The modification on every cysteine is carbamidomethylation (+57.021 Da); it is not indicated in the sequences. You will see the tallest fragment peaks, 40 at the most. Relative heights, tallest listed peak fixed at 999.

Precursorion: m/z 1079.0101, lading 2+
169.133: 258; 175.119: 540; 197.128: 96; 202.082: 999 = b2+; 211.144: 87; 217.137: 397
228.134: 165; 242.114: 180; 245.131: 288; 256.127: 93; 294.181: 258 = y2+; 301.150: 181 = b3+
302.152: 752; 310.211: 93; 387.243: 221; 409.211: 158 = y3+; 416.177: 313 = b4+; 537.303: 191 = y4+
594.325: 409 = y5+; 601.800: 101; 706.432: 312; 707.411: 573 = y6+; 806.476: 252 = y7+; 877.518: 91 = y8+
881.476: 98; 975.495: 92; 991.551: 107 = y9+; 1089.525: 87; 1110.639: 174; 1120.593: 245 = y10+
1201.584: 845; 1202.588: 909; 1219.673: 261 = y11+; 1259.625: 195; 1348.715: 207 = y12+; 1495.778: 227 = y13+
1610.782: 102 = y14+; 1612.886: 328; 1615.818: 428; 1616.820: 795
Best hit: SNVDMDFEVENAVLGKDFK
Estimated confidence: 99%
Mods: none; Calculated monoisotopic mass: 2156.0096 Da; Precursor error: -1.8 ppm; Share of listed intensity explained: 38%; Cleavages seen: 16 of 18; Taxon: Homo sapiens; Neutral mass: 2156.006 Da; Residues whose order the peaks leave open: S1-N2, F18-K19

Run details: Species of origin: Homo sapiens. Sample conditions: clinical group: rheumatoid arthritis; material: CD4+ T cells; treatment: tocilizumab; time: 4 months; method: LC-MS/MS Q Exactive. Enzyme used for proteolysis: trypsin. The fragments were produced by HCD.